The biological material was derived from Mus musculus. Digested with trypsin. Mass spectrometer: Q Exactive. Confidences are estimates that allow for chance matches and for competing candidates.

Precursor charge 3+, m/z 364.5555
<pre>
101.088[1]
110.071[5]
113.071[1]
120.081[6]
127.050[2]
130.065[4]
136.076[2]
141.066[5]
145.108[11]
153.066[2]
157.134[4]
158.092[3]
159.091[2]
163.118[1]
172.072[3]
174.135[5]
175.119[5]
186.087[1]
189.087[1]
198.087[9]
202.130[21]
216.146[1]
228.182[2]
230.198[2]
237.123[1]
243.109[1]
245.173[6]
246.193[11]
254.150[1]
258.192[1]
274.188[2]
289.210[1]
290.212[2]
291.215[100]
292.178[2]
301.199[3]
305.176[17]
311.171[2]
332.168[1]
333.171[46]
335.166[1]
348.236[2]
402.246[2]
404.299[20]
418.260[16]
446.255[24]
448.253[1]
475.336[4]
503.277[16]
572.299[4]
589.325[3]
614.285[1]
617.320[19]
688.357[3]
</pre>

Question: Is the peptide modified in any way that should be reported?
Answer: Yes (an iTRAQ 4-plex tag on the N-terminus and an iTRAQ 4-plex tag on K8).

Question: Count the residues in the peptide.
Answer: It contains 8 residues.

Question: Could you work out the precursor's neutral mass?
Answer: The neutral mass is 1090.645 Da, from (m/z − 1.00728) × 3.

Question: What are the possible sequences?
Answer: (itraq4)-GMLGNAIK(itraq4)
Chance of being right: 0.99

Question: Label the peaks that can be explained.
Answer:
  291.215 y1
  333.171 b2
  446.255 b3
  202.130 b1
  404.299 y2
  617.320 b5
  305.176 a2
  418.260 a3
  503.277 b4
  145.108 whole tag
  174.135 a1
  475.336 y3
  589.325 a5
  158.092 int NA-CO
  688.357 b6
  172.072 int GN
  274.188 y1-NH3
  186.087 int NA
  243.109 int GNA

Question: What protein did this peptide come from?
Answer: Phospholipid hydroperoxide glutathione peroxidase GPX4 (Gpx4, O70325), residues 155 to 162 (not unique: other genes encoding it, 1).

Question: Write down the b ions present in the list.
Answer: b1, b2, b3, b4, b5 and b6.